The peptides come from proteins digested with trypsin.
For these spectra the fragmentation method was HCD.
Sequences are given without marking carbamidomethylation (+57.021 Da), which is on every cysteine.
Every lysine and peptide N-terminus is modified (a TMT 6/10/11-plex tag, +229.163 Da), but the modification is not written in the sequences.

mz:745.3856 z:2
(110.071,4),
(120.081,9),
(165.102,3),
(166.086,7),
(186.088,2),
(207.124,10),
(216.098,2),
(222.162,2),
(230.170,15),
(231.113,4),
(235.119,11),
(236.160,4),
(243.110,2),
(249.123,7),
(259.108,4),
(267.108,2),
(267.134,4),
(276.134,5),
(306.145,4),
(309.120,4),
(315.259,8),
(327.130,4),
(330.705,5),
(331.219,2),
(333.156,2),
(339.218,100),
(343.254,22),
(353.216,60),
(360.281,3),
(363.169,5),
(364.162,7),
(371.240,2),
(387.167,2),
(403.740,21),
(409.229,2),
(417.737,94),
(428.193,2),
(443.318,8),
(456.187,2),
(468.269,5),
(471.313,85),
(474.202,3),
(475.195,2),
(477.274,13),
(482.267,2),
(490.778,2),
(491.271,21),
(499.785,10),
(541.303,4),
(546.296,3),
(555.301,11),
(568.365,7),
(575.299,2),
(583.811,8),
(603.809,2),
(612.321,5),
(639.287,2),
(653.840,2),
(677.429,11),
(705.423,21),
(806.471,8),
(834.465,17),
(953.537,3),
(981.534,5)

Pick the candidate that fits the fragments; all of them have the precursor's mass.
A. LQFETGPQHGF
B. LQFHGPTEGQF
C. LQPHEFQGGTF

C

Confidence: 0.99
Annotated peaks: Imm-H = 110.071, Imm-F = 120.081, y1 = 166.086, QG internal = 186.088, PH-CO internal = 207.124, GGT internal = 216.098, cleaved tag = 230.170, PH internal = 235.119, QGG internal = 243.110, y2-H2O = 249.123, HE internal = 267.108, y2 = 267.134, FQ internal = 276.134, y3-H2O = 306.145, a1 = 315.259, FQG internal = 333.156, b1 = 343.254, y4-H2O = 363.169, PHE internal = 364.162, b5++ = 417.737, a2 = 443.318, b2 = 471.313, b6-H2O++ = 482.267, b6++ = 491.271, b7-H2O++ = 546.296, b7++ = 555.301, b3 = 568.365, b8-NH3++ = 575.299, b8++ = 583.811, b9-NH3++ = 603.809, b9++ = 612.321, PHEFQ internal = 639.287, b10-H2O++ = 653.840, a4 = 677.429, b4 = 705.423, a5 = 806.471, b5 = 834.465, a6 = 953.537, b6 = 981.534